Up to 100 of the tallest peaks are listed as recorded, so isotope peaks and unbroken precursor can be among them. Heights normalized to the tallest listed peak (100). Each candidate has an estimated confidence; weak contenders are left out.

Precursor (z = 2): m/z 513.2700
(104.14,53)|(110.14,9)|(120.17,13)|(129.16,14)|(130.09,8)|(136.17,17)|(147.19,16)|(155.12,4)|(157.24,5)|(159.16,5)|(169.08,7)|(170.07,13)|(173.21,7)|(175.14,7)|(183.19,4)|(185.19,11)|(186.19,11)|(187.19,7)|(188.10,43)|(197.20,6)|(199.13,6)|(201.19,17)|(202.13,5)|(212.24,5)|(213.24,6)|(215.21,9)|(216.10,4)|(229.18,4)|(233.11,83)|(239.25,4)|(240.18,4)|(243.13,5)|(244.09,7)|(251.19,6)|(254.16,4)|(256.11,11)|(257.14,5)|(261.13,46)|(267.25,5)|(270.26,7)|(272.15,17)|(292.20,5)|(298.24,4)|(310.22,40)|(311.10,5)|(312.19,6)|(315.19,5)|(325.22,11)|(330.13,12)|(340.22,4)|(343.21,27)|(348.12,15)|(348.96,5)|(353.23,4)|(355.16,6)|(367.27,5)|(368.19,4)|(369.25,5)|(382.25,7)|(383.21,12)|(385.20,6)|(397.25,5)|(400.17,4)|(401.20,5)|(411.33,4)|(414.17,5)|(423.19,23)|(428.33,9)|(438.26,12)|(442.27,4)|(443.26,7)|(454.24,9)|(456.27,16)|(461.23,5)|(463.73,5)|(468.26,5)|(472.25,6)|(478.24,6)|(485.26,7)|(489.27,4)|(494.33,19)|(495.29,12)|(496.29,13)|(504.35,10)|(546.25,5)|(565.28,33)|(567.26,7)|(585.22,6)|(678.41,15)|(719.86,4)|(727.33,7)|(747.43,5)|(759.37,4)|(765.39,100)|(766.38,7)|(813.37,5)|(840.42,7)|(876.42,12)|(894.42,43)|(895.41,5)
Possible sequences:
1) MESLAALYK 99%
Modifications: none
Explained intensity: 46%
Backbone bonds with an ion: 8 of 8
Precursor neutral mass: 1024.525 Da
Ions assigned: y1 (147.19) | y2 (310.22) | y3 (423.19) | y4 (494.33) | y5 (565.28) | y6 (678.41) | y7 (765.39) | y7 2+ (383.21) | y8 (894.42) | b2 (261.13) | b3 (348.12) | b4 (461.23) | y1-H2O (129.16) | y2-H2O (292.20) | y7-H2O (747.43) | b2-H2O (243.13) | b3-H2O (330.13) | b4-H2O (443.26) | b6-H2O (585.22) | a2 (233.11) | precursor-H2O 2+ (504.35) | imm. Y (136.17) | y7 M+1 (766.38) | y8 M+1 (895.41)

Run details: In terms of species, the sample is from Salmonella phage SPN3US. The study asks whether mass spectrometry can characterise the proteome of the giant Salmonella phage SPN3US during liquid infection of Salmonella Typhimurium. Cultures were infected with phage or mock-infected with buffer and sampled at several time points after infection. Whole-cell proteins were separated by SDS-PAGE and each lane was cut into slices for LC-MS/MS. Sample details: material: cells; medium: M9CA medium with glucose. The peptides result from digestion with trypsin. Instrument | Orbitrap Fusion Lumos. Fragment tolerance: 0.5 m/z.